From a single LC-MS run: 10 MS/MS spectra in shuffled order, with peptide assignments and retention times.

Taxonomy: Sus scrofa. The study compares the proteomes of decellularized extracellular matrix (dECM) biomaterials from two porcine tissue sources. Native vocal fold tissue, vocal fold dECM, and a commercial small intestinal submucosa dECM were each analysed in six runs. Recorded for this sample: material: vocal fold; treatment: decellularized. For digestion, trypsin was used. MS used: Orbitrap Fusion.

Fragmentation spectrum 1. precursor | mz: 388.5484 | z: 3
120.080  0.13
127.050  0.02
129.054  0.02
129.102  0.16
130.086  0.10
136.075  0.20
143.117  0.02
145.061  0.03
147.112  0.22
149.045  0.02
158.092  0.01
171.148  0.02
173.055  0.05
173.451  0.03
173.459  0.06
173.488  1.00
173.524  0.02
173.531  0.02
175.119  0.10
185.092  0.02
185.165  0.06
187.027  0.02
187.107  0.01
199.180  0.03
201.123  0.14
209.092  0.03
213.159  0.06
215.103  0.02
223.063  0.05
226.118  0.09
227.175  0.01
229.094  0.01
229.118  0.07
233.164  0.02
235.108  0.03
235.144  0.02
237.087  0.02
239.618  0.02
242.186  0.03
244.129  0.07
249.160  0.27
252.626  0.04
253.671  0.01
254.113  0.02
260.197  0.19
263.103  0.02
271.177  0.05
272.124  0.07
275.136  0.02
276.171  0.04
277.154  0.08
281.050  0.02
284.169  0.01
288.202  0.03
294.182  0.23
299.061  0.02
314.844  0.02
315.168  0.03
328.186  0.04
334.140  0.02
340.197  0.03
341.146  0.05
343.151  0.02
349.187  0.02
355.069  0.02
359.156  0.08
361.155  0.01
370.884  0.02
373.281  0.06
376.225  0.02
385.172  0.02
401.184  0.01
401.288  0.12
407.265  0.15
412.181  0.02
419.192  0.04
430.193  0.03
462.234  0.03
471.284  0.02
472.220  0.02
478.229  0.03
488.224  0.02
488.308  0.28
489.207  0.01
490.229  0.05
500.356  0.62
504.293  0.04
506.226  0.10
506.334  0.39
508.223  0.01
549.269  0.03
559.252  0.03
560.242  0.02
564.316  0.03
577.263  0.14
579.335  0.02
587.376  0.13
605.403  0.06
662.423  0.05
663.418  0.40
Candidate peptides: {"DKDFAVDIIK": "99%"}
Interpreted peaks:
147.112,y1
260.197,y2
373.281,y3
488.308,y4
587.376,y5
244.129,b2
359.156,b3
506.226,b4
577.263,b5
129.102,y1-H2O
130.086,y1-NH3
242.186,y2-H2O
471.284,y4-NH3
226.118,b2-H2O
341.146,b3-H2O
559.252,b5-H2O
478.229,a4
549.269,a5
328.186,int VDI
334.140,int DFA
462.234,int KDFA
120.080,imm. F
Recorded at 60.1 min

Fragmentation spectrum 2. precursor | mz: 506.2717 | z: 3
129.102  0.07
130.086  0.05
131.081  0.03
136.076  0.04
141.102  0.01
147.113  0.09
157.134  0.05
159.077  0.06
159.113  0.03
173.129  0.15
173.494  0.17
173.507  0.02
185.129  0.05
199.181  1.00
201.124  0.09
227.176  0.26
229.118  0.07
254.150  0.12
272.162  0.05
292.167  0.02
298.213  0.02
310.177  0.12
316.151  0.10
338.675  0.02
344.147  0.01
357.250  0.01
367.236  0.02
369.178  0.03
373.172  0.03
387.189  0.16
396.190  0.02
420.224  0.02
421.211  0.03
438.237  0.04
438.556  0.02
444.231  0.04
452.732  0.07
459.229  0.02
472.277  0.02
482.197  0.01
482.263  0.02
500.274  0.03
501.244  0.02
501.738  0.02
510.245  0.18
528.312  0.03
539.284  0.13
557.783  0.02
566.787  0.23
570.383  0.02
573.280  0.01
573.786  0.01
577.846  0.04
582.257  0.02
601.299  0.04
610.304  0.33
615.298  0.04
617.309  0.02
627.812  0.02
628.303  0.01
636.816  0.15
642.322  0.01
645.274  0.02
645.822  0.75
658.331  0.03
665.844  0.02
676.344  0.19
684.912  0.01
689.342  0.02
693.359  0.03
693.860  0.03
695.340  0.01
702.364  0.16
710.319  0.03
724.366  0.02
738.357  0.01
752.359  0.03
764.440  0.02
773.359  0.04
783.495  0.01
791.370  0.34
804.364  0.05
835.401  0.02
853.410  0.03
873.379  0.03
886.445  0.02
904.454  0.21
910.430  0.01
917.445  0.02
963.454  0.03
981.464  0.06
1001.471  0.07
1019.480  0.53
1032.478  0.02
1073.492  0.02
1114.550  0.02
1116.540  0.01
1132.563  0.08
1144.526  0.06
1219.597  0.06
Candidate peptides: {"LLASIDIDHTQYK": "99%"}
Interpreted peaks:
147.113,y1
310.177,y2
438.237,y3
539.284,y4
676.344,y5
338.675,y5²⁺
791.370,y6
396.190,y6²⁺
904.454,y7
452.732,y7²⁺
1019.480,y8
510.245,y8²⁺
1132.563,y9
566.787,y9²⁺
1219.597,y10
610.304,y10²⁺
645.822,y11²⁺
702.364,y12²⁺
227.176,b2
298.213,b3
129.102,y1-H2O
130.086,y1-NH3
292.167,y2-H2O
420.224,y3-H2O
421.211,y3-NH3
658.331,y5-H2O
773.359,y6-H2O
886.445,y7-H2O
1001.471,y8-H2O
501.244,y8-H2O²⁺
1114.550,y9-H2O
557.783,y9-H2O²⁺
601.299,y10-H2O²⁺
636.816,y11-H2O²⁺
693.359,y12-H2O²⁺
367.236,b4-H2O
199.181,a2
500.274,precursor-H2O³⁺
131.081,int AS-CO
157.134,int LA-CO
159.077,int AS
173.129,int SI-CO
185.129,int LA
201.124,int SI
229.118,int ID
254.150,int LAS-H2O
272.162,int LAS
316.151,int SID
344.147,int DID
387.189,int ASID
482.197,int DHTQ
136.076,imm. Y
693.860,y12-H2O²⁺+i
Recorded at 56.1 min

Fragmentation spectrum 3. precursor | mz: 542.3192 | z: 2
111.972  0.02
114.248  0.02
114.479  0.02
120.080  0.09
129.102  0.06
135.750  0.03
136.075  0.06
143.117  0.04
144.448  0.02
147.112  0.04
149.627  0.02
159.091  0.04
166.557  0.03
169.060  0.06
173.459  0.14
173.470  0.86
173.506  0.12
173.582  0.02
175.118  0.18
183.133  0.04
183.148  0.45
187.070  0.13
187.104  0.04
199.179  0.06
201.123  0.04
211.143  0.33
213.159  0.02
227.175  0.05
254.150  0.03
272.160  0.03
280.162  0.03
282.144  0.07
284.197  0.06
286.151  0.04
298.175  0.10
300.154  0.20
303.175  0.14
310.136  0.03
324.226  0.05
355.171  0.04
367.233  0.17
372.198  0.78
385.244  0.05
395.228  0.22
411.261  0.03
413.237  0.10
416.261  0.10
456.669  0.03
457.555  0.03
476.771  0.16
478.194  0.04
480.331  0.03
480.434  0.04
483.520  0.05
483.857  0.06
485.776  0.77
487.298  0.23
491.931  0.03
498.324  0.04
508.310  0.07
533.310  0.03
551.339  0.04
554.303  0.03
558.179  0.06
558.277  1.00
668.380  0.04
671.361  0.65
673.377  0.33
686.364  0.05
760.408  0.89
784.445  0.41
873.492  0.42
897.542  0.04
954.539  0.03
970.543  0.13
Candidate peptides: {"LPLSWALGAR": "99%"}
Interpreted peaks:
175.118,y1
303.175,y3
416.261,y4
487.298,y5
673.377,y6
760.408,y7
873.492,y8
970.543,y9
485.776,y9²⁺
211.143,b2
324.226,b3
411.261,b4
668.380,b6
286.151,y3-NH3
372.198,y7-NH3²⁺
476.771,y9-H2O²⁺
183.148,a2
533.310,precursor-H2O²⁺
201.123,int LS
298.175,int PLS
159.091,imm. W
Recorded at 90.3 min

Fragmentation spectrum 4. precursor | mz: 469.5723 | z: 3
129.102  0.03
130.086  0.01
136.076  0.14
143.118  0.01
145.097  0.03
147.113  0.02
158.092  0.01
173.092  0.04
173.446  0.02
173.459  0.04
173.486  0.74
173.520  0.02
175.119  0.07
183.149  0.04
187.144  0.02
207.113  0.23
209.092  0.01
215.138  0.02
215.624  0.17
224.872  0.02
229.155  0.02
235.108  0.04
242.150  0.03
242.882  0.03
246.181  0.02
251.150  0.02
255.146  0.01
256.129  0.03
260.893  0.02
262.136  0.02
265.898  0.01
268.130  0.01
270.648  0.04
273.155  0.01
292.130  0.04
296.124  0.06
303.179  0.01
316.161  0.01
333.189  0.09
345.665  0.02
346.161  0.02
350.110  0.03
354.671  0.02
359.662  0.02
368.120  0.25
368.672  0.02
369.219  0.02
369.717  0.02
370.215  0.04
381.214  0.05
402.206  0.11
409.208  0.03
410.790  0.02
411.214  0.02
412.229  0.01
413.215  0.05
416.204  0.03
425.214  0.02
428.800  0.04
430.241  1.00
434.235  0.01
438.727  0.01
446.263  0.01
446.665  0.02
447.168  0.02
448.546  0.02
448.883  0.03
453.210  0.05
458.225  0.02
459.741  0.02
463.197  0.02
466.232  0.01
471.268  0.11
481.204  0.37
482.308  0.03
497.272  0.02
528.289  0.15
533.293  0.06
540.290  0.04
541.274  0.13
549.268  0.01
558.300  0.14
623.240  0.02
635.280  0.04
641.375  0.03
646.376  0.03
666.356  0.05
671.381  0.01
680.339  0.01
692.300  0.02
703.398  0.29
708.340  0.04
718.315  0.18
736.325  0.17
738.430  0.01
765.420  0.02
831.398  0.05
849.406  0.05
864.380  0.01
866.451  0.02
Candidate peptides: {"DDHIPGTLQPGTR": "99%"}
Interpreted peaks:
175.119,y1
333.189,y3
430.241,y4
215.624,y4²⁺
558.300,y5
671.381,y6
368.120,b3
481.204,b4
635.280,b6
736.325,b7
849.406,b8
158.092,y1-NH3
316.161,y3-NH3
412.229,y4-H2O
413.215,y4-NH3
207.113,y4-NH3²⁺
540.290,y5-H2O
541.274,y5-NH3
270.648,y5-H2O²⁺
350.110,b3-H2O
463.197,b4-H2O
718.315,b7-H2O
359.662,b7-H2O²⁺
831.398,b8-H2O
416.204,b8-H2O²⁺
453.210,a4
187.144,int TL-CO
215.138,int TL
242.150,int LQ
251.150,int HI
256.129,int PGT
497.272,int PGTLQ
Recorded at 33.9 min

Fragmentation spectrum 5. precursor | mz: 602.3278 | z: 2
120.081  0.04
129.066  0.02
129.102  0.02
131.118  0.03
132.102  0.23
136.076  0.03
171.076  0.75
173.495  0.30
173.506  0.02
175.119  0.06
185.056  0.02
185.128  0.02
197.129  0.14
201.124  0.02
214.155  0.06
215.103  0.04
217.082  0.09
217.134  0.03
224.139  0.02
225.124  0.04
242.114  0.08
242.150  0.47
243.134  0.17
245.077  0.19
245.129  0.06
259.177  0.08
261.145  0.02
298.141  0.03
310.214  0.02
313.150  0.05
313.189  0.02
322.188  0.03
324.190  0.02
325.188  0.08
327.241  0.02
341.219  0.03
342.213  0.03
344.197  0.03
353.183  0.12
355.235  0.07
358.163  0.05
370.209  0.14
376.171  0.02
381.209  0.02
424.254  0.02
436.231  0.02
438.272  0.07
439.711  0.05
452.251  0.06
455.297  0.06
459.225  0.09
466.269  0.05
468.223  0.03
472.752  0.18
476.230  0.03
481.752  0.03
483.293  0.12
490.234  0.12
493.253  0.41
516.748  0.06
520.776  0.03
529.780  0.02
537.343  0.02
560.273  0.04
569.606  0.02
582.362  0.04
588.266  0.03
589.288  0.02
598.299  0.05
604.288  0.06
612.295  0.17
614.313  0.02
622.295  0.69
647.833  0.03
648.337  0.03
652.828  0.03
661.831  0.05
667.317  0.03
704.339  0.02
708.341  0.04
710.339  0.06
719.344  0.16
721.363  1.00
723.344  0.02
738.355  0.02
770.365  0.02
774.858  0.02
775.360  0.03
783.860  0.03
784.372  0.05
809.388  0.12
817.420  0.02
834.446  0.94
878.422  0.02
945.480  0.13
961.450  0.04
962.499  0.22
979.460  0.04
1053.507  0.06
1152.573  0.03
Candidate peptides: {"GALQLVEGNFR": "99%"}
Interpreted peaks:
175.119,y1
322.188,y2
436.231,y3
493.253,y4
622.295,y5
721.363,y6
834.446,y7
962.499,y8
481.752,y8²⁺
129.066,b2
242.150,b3
370.209,b4
483.293,b5
582.362,b6
476.230,y4-NH3
604.288,y5-H2O
704.339,y6-NH3
817.420,y7-NH3
945.480,y8-NH3
472.752,y8-H2O²⁺
529.780,y9-NH3²⁺
224.139,b3-H2O
353.183,b4-NH3
466.269,b5-NH3
214.155,a3
342.213,a4
455.297,a5
185.128,int AL
313.189,int ALQ
341.219,int QLV
355.235,int LQL
120.081,imm. F
Recorded at 77.7 min

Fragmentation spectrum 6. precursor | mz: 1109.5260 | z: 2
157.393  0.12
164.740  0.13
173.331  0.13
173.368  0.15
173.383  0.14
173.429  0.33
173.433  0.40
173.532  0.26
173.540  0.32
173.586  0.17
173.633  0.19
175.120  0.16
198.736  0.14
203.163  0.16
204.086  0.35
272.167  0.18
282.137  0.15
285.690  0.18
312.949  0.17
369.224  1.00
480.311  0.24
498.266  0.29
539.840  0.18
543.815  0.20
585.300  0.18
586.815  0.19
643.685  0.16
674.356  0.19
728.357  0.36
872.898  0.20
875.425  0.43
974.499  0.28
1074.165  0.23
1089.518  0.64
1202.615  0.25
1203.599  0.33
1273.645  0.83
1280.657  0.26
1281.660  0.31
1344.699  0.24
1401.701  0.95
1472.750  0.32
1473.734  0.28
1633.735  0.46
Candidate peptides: {"ALQSGQC[+58.0055]AGAALDVFTEEPPR": "99%"}
Interpreted peaks:
175.120,y1
272.167,y2
369.224,y3
498.266,y4
728.357,y6
875.425,y7
974.499,y8
1089.518,y9
1202.615,y10
1273.645,y11
1344.699,y12
1401.701,y13
1472.750,y14
1633.735,y15
585.300,b6
872.898,y16-NH3²⁺
Recorded at 91.5 min

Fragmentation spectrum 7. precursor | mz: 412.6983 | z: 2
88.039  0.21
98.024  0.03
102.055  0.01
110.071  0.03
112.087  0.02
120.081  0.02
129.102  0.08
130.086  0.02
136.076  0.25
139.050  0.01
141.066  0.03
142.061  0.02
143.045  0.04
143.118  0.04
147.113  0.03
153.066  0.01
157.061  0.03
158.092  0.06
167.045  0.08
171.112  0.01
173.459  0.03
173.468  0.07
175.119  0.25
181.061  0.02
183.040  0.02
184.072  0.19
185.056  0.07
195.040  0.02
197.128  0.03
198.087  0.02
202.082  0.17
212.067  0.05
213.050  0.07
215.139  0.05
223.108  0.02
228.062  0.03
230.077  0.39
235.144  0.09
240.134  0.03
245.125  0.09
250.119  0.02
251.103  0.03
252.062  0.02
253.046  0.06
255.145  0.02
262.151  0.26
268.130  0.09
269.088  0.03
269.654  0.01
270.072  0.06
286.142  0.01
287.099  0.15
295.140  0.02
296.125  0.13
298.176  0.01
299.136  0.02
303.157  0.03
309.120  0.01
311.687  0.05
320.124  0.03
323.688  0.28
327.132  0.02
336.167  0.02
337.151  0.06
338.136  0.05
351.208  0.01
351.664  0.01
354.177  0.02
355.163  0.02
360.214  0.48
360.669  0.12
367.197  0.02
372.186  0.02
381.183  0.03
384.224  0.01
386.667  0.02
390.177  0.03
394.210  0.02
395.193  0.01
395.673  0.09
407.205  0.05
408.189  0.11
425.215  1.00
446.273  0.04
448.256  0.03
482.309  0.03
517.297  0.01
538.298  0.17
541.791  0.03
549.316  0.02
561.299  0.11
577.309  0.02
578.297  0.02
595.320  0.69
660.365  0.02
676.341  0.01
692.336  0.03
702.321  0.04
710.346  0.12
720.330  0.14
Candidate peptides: {"NDGIYSR": "99%"}
Interpreted peaks:
175.119,y1
262.151,y2
425.215,y3
538.298,y4
269.654,y4²⁺
595.320,y5
710.346,y6
230.077,b2
287.099,b3
158.092,y1-NH3
245.125,y2-NH3
407.205,y3-H2O
408.189,y3-NH3
577.309,y5-H2O
578.297,y5-NH3
692.336,y6-H2O
212.067,b2-H2O
213.050,b2-NH3
269.088,b3-H2O
270.072,b3-NH3
202.082,a2
143.118,int GI-CO
171.112,int GI
223.108,int YS-CO
251.103,int YS
286.142,int DGI
88.039,imm. D
112.087,imm. R-NH3
136.076,imm. Y
Recorded at 18.3 min

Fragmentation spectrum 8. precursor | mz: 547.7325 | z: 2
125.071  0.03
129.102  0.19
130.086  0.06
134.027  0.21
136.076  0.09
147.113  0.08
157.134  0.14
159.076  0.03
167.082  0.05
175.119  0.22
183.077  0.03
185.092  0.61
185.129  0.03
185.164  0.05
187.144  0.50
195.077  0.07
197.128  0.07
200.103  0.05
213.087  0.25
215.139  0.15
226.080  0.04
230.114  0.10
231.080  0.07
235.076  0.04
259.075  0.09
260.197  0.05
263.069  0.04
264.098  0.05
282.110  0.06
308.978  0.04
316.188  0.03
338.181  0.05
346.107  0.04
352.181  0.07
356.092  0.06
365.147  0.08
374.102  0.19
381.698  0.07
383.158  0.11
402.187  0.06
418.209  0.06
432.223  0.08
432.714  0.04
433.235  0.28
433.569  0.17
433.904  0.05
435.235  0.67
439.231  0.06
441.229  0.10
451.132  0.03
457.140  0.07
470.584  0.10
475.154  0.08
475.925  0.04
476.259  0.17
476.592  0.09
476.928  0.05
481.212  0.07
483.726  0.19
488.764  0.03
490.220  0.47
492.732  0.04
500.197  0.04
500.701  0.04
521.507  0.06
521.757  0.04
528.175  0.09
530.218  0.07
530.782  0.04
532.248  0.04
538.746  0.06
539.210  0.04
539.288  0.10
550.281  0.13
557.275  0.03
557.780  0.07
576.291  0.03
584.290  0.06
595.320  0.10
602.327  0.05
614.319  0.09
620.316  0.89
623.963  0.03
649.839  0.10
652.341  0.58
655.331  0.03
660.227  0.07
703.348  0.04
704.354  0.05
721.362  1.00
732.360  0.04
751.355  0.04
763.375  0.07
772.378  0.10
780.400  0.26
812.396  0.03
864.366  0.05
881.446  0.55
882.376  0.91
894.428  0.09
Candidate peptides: {"DPC[+58.0055]TANPYR": "99%"}
Interpreted peaks:
175.119,y1
338.181,y2
435.235,y3
620.316,y5
721.362,y6
882.376,y7
490.220,y8²⁺
213.087,b2
374.102,b3
475.154,b4
660.227,b6
418.209,y3-NH3
532.248,y4-NH3
703.348,y6-H2O
352.181,y6-H2O²⁺
864.366,y7-H2O
481.212,y8-H2O²⁺
195.077,b2-H2O
356.092,b3-H2O
457.140,b4-H2O
528.175,b5-H2O
185.092,a2
346.107,a3
231.080,int PC[+58.0055]-CO
235.076,int C[+58.0055]T-CO
259.075,int PC[+58.0055]
263.069,int C[+58.0055]T
136.076,imm. Y
Apparently also in the isolation window: TLTQGGVTYR (2+), giving b2 215.139, b3 316.188, y3 439.231, y5 595.320, y6 652.341, y7 780.400, y8 881.446
Recorded at 25.5 min

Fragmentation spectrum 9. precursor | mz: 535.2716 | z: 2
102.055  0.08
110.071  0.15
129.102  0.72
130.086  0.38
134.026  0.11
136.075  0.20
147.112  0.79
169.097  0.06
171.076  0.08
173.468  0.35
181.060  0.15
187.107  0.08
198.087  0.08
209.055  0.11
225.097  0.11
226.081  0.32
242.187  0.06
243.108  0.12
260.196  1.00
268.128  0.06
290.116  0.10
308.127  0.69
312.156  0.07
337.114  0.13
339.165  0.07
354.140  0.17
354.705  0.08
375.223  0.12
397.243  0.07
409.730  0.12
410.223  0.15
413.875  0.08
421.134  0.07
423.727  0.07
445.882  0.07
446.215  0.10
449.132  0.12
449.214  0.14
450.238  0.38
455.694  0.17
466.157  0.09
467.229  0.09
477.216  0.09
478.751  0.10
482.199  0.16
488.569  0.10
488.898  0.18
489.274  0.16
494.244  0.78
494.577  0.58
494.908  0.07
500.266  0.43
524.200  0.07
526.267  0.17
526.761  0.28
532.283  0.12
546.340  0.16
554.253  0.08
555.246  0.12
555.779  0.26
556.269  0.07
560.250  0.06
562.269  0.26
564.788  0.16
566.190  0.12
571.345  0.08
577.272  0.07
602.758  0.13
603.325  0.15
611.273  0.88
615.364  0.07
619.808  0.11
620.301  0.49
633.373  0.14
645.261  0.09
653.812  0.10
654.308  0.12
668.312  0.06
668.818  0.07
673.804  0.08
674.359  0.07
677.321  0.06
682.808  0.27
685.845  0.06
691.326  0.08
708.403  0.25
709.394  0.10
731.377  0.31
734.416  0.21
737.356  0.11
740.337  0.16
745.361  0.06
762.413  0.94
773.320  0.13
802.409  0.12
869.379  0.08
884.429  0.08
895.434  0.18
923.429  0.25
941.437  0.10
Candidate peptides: {"RIYLSEC[+58.0055]K": "95%"}
Interpreted peaks:
147.112,y1
308.127,y2
524.200,y4
546.340,b4
633.373,b5
762.413,b6
923.429,b7
129.102,y1-H2O
130.086,y1-NH3
290.116,y2-H2O
615.364,b5-H2O
734.416,a6
895.434,a7
526.267,precursor-H2O²⁺
526.761,precursor-NH3²⁺
102.055,imm. E
136.075,imm. Y
Recorded at 23.2 min

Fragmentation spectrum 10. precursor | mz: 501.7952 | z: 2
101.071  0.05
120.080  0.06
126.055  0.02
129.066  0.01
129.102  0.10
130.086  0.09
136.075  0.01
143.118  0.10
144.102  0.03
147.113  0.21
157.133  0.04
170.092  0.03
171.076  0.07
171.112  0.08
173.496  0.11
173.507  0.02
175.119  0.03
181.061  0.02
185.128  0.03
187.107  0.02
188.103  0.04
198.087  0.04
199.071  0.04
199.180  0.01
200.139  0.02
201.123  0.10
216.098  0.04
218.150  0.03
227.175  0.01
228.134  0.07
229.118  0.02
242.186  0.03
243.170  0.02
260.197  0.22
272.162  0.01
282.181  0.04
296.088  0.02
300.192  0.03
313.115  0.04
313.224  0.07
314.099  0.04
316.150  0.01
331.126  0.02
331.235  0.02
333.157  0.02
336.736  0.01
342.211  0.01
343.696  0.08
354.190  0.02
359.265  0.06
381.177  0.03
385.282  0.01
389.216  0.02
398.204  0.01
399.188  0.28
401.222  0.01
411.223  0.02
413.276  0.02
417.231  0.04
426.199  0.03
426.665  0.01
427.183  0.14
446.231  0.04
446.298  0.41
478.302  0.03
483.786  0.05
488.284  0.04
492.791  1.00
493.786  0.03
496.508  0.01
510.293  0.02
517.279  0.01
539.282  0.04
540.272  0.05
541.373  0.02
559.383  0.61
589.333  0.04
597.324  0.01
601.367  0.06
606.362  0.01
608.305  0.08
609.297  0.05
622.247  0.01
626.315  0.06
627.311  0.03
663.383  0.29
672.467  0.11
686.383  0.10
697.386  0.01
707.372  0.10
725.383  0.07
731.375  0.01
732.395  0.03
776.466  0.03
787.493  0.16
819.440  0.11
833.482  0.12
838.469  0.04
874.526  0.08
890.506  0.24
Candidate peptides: {"QSDILSVLK": "99%"}
Interpreted peaks:
147.113,y1
260.197,y2
359.265,y3
446.298,y4
559.383,y5
672.467,y6
336.736,y6²⁺
787.493,y7
874.526,y8
216.098,b2
331.126,b3
129.102,y1-H2O
130.086,y1-NH3
242.186,y2-H2O
243.170,y2-NH3
541.373,y5-H2O
198.087,b2-H2O
199.071,b2-NH3
313.115,b3-H2O
314.099,b3-NH3
426.199,b4-H2O
427.183,b4-NH3
539.282,b5-H2O
540.272,b5-NH3
626.315,b6-H2O
725.383,b7-H2O
838.469,b8-H2O
101.071,a1
188.103,a2
492.791,precursor-H2O²⁺
187.107,int SV
199.180,int IL-CO
201.123,int LS
227.175,int IL
229.118,int DI
282.181,int LSV-H2O
300.192,int LSV
316.150,int SDI
413.276,int ILSV
Recorded at 73.4 min